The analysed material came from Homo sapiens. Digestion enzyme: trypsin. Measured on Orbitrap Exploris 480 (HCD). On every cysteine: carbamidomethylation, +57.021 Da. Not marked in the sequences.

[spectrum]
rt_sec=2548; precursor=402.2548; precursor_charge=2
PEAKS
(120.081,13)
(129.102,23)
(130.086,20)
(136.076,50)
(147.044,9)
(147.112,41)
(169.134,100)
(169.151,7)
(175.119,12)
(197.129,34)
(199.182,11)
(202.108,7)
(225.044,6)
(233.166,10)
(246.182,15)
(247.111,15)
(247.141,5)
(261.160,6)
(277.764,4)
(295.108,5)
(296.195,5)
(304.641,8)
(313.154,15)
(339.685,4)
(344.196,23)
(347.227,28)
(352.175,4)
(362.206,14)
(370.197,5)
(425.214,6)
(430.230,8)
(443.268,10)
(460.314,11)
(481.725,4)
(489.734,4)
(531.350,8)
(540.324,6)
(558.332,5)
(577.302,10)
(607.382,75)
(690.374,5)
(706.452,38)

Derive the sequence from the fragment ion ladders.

At charge 2+, a precursor m/z of 402.2548 gives a neutral mass of 802.495 Da.

y ladder as read from the C-terminus, with water plus a proton (19.018) as the base:
y1 147.112: +128.094 = K
y2 246.182: +99.070 = V
y3 347.227: +101.045 = T
y4 460.314: +113.087 = L/I
y5 607.382: +147.068 = F
y6 706.452: +99.070 = V
Final y -> MH+: 97.05 = P

The b ions, taken from the N-terminus, build up from a proton (1.007):
b2 197.129: +196.122 = a gap, perhaps P + V
b3 344.196: +147.067 = F
b5 558.332: +214.136 = a gap, perhaps L/I + T
Difference between MH+ less water and the last b ion: 227.16 = a gap, perhaps K + V

The match is the peptide PVFITVK. Its calculated mass is 802.495 Da. The mass differences alone cannot distinguish L from I.

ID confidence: high
Peak assignments:
147.11	y1
246.18	y2
347.23	y3
460.31	y4
607.38	y5
706.45	y6
197.13	b2
344.20	b3
558.33	b5
129.10	y1-H2O
130.09	y1-NH3
540.32	b5-H2O
169.13	a2
233.17	internal-FI-CO
261.16	internal-FI
362.21	internal-FIT
120.08	immonium F